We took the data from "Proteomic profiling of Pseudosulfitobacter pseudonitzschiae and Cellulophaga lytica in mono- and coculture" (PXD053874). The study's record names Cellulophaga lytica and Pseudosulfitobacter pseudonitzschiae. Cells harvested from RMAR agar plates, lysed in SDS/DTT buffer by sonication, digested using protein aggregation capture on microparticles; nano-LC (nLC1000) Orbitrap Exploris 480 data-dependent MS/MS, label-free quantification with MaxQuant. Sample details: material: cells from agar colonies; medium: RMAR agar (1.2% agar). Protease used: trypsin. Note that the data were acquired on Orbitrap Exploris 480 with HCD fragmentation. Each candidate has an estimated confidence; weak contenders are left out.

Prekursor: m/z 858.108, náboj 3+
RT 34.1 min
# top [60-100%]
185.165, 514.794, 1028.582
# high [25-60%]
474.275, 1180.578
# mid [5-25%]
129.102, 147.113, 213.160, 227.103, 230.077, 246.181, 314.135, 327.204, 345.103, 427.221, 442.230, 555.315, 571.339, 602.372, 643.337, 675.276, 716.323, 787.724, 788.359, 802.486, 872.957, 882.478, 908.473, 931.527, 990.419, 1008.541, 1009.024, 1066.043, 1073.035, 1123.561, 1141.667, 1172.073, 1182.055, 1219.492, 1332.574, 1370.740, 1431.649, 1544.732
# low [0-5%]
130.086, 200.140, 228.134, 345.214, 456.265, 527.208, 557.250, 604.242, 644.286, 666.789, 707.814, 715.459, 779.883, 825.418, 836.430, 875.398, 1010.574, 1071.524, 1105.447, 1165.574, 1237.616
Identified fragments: 129.102 [y(1)-H2O], 130.086 [y(1)-NH3], 147.113 [y(1)], 185.165 [a(2)], 200.140 [AK internal], 213.160 [b(2)], 227.103 [PE internal], 228.134 [IN internal], 230.077 [ND internal], 246.181 [y(2)], 314.135 [PES internal], 327.204 [b(3)], 345.103 [NDD internal], 427.221 [LPES internal], 442.230 [b(4)], 456.265 [y(4)-H2O], 474.275 [y(4)], 514.794 [y(9)^2], 555.315 [PESLK internal], 557.250 [b(5)], 571.339 [y(10)^2], 602.372 [y(5)], 644.286 [b(6)], 707.814 [b(13)-NH3^2], 715.459 [y(6)], 716.323 [b(13)^2], 802.486 [y(7)], 872.957 [y(15)^2], 908.473 [y(16)^2], 931.527 [y(8)], 1008.541 [y(18)^2], 1010.574 [y(9)-H2O], 1028.582 [y(9)], 1066.043 [y(19)^2], 1071.524 [b(10)], 1123.561 [y(20)^2], 1141.667 [y(10)], 1172.073 [y(21)-NH3^2], 1180.578 [y(21)^2], 1370.740 [y(12)], 1431.649 [b(13)], 1544.732 [b(14)]
Best hit: VINDDSIAKDMNDLPESLKPMVK, very high
Bond coverage: 18 of 22 | Protein: ATP synthase subunit alpha (atpA, F0RHV5) | Residues: 311-333 | Protein's organism: Cellulophaga lytica | Precursor neutral mass: 2571.302 Da